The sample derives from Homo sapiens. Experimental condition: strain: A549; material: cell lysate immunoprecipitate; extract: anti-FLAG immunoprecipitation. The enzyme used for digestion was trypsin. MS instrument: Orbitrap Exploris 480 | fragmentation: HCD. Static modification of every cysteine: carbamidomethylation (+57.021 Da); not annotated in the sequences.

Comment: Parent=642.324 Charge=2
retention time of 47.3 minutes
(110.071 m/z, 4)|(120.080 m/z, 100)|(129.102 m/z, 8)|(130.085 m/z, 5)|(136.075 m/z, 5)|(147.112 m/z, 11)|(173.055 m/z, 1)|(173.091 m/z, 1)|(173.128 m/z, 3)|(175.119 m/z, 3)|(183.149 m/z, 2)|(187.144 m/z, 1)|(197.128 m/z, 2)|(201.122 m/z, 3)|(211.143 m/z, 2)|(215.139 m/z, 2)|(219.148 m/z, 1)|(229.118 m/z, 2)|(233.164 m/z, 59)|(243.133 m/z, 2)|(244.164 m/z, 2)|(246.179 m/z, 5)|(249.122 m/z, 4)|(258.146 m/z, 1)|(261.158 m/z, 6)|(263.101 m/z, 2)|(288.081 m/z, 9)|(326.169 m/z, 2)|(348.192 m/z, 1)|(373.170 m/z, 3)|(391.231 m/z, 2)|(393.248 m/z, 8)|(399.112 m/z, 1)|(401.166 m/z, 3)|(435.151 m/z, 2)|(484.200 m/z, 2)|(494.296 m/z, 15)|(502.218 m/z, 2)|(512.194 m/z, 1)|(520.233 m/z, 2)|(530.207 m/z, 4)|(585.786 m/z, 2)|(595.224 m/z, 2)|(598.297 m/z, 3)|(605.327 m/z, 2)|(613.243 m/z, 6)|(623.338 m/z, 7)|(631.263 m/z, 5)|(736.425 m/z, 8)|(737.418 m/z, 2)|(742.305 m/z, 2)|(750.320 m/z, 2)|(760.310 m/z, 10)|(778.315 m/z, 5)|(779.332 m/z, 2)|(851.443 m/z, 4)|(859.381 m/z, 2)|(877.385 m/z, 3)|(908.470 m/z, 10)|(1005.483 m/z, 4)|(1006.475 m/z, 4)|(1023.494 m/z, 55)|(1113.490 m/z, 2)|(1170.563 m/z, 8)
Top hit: LFN[+0.9840]GDLETFVK
Conf.: 99%
Chemical formula: C60H90N12O19; Calculated monoisotopic mass: 1282.6445 Da; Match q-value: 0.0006; Protein: SLIT-ROBO Rho GTPase-activating protein 1 (SRGAP1, Q7Z6B7); Protein positions: 503-513; Organism: Homo sapiens
Identified fragments: 120.080 (immonium F), 233.164 (a2), 1023.494 (y9), 494.296 (y4), 147.112 (y1), 908.470 (y8), 288.081 (internal N[+0.9840]GD), 1170.563 (y10), 736.425 (y6), 129.102 (y1-18), 393.248 (y3), 623.338 (y5), 261.158 (b2), 246.179 (y2), 130.085 (y1-17), 1006.475 (y9-17), 1005.483 (y9-18), 851.443 (y7), 249.122 (internal TF), 401.166 (internal N[+0.9840]GDL), 201.122 (internal DL-28), 215.139 (internal LE-28), 263.101 (internal FN[+0.9840]), 243.133 (internal LE), 585.786 (y10^2+), 435.151 (internal FN[+0.9840]GD), 605.327 (y5-18), 229.118 (internal DL), 348.192 (a3), 173.055 (internal N[+0.9840]G)